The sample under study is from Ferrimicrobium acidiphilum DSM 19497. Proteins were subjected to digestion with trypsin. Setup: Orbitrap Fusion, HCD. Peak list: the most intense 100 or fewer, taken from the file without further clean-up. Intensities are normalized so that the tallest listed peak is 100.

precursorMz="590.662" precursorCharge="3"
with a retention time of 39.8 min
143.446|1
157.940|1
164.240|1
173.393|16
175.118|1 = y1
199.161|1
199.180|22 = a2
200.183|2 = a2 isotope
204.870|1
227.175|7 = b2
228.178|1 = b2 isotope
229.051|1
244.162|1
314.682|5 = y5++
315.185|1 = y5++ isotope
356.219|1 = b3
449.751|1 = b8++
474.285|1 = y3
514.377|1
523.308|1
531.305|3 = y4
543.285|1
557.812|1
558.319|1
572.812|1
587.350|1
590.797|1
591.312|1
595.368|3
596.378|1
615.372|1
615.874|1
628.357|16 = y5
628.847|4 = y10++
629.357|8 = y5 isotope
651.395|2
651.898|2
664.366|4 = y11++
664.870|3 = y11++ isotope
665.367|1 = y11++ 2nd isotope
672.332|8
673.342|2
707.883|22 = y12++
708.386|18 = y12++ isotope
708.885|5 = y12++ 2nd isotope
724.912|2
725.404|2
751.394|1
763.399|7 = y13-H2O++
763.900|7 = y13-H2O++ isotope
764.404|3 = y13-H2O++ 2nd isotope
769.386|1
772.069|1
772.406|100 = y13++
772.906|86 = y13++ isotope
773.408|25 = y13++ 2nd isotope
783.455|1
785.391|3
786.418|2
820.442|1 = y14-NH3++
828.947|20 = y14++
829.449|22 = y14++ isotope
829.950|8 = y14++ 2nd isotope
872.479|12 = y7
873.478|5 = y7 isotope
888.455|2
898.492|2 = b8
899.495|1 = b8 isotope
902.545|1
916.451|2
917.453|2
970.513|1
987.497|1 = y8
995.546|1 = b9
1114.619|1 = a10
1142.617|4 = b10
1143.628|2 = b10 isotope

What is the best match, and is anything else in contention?
IIESALRDPFPGWIR
Reliability: near certain, 99%